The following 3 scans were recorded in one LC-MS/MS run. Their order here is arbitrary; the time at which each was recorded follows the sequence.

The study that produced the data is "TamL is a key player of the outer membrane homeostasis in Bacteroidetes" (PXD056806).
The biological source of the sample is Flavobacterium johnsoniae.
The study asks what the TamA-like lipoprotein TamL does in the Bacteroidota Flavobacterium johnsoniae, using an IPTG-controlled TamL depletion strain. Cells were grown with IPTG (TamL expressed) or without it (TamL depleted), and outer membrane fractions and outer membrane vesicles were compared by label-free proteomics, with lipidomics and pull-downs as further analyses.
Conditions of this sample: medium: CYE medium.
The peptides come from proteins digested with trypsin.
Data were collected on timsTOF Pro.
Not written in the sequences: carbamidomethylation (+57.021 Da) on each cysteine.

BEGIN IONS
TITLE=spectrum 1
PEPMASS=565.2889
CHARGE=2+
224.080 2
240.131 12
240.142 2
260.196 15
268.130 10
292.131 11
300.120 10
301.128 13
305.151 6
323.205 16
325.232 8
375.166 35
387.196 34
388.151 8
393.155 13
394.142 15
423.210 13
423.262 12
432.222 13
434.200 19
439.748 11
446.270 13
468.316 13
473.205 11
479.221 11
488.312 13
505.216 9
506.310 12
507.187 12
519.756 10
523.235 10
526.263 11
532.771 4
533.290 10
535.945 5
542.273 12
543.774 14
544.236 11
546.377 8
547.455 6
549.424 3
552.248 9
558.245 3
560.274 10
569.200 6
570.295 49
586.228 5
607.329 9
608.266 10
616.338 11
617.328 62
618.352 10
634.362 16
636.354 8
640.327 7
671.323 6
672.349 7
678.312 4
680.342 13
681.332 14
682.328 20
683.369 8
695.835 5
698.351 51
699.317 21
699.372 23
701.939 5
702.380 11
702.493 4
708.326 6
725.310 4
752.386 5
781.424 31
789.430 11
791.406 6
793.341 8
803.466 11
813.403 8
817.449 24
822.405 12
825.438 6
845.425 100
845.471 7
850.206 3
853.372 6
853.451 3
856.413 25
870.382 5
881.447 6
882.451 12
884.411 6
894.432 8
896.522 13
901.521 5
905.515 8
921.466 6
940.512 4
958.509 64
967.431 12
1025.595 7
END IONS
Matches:
1) GNLFQM(+15.99)YLK, probability 0.99
Peak assignments:
y2	260.196
b3-NH3	268.130
y6++	423.210
y3	423.262
b4	432.222
prec-CH4SO++	533.290
b5-H2O	542.273
internal-QM(+15.99)YL	552.248
b5	560.274
y4	570.295
internal-FQM(+15.99)Y	586.228
y5-NH3	681.332
y5	698.351
y6-CH4SO	781.424
y6	845.425
b7-NH3	853.372
b7	870.382
y7	958.509
Retention time: 70.9 min

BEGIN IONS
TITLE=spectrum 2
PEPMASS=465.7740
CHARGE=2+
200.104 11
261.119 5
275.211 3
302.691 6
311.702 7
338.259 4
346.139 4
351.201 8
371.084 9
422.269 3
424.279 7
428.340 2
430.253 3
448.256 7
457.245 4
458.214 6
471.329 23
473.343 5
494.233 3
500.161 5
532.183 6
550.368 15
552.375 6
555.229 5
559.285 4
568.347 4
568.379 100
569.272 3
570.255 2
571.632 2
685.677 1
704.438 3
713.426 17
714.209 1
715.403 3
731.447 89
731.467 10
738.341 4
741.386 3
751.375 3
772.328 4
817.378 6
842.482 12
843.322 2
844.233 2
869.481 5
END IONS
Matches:
1) AQYPPVKK, probability 0.99
Peak assignments:
b2	200.104
y2	275.211
b3-NH3	346.139
y7++	430.253
internal-YPPV	457.245
y4	471.329
y5	568.379
y6	731.447
y7-NH3	842.482
Retention time: 26.2 min

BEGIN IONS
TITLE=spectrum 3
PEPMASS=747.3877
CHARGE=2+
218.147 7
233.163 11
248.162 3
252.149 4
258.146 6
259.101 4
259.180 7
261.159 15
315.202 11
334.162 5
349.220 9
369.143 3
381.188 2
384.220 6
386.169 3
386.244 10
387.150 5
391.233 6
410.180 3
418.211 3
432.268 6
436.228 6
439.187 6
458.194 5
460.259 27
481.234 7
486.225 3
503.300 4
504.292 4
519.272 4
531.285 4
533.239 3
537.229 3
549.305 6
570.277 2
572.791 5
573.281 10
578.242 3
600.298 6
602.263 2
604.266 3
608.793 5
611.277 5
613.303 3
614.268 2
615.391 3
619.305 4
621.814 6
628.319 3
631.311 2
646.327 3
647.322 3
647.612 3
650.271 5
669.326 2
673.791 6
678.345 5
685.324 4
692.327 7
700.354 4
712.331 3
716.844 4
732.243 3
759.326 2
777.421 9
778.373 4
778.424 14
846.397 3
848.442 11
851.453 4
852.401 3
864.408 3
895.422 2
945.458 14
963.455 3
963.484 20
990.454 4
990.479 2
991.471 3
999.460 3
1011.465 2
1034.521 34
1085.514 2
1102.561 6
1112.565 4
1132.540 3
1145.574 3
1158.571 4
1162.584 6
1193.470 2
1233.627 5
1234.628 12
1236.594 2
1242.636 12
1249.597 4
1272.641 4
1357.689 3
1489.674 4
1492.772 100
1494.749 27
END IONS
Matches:
1) FLAQADAEVYAPAK, probability 0.99
Peak assignments:
y2	218.147
a2	233.163
b2	261.159
y3	315.202
internal-AQAD	386.169
y4	386.244
internal-ADAE	387.150
b4	460.259
a5	503.300
b5	531.285
y5	549.305
y11-H2O++	572.791
y11-NH3++	573.281
y12-NH3++	608.793
b6-H2O	628.319
b6	646.327
y7	777.421
b8	846.397
y8	848.442
b9	945.458
y9	963.484
y10	1034.521
y11	1162.584
y12	1233.627
Retention time: 51.4 min